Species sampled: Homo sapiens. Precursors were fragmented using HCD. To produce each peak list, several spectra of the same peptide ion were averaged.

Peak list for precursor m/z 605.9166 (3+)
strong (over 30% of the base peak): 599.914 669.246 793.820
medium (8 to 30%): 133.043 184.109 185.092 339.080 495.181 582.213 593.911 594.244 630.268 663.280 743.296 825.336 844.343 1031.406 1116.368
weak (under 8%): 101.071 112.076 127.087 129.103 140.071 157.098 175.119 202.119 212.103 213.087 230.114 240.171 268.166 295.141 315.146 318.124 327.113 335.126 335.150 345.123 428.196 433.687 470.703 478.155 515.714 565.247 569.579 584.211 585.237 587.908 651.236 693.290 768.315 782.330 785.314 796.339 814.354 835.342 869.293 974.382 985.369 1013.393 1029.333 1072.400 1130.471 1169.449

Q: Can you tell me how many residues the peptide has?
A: The peptide is 15 residues long.

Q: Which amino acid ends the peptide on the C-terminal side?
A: Arginine (R)

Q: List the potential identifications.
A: QTTC[+57.0215]RPSC[+57.0215]GVSSC[+57.0215]C[+57.0215]R 99%

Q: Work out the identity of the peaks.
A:
101.07  a1+
129.10  internal GV-CO
133.04  immonium C(cam)
157.10  internal GV
175.12  y1+
185.09  internal PS
202.12  a2+
212.10  b2-H2O+
213.09  b2-NH3+
230.11  b2+
315.15  b5-H2O++
318.12  y2-NH3+
327.11  internal PSC[+57.0215]-H2O
335.13  y5++
335.15  y2+
345.12  internal PSC[+57.0215]
478.16  y3-NH3+
495.18  y3+
515.71  b9-H2O++
565.25  b10-H2O++
582.21  y4+
599.91  parent-H2O+++
630.27  b5-NH3+
651.24  y5-H2O+
663.28  y11++
669.25  y5+
743.30  y12++
768.32  y6+
785.31  y13-NH3++
793.82  y13++
814.35  b7-NH3+
825.34  y7+
835.34  y14-H2O++
844.34  y14++
974.38  b8-NH3+
985.37  y8+
1031.41  b9-NH3+
1072.40  y9+
1130.47  b10-NH3+
1169.45  y10+

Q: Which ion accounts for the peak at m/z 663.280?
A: m/z: 663.280 | Ion: y11++ | Description: the last 11 residues (RPSCGVSSCCR), charge 2+

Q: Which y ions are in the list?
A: y1, y2, y3, y4, y5, y6, y7, y8, y9, y10, y11, y12, y13 and y14.